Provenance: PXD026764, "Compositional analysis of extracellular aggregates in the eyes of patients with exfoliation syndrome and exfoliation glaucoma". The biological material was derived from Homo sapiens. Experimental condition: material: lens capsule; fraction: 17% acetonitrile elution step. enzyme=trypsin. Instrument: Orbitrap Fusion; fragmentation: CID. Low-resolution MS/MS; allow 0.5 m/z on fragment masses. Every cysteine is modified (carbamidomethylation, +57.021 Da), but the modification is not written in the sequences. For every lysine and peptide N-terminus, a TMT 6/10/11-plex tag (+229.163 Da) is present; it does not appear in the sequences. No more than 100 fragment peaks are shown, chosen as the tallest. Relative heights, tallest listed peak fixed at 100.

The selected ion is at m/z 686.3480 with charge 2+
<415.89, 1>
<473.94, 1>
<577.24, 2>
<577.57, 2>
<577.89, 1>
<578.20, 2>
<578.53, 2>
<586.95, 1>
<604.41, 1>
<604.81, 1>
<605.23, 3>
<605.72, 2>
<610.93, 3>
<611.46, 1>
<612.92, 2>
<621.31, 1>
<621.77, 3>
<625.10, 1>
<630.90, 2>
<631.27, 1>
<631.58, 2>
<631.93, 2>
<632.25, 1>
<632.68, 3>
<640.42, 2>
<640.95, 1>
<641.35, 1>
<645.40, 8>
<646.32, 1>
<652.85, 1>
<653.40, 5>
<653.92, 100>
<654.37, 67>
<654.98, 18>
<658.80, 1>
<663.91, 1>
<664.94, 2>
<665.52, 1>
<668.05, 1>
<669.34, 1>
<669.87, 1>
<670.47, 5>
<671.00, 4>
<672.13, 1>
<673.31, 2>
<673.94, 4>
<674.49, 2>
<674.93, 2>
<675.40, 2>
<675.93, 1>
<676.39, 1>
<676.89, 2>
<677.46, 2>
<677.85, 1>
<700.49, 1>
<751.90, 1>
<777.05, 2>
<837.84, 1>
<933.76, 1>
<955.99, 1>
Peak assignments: no ion series assigned
Peptide call: not identified
Observed mass: 1370.681 Da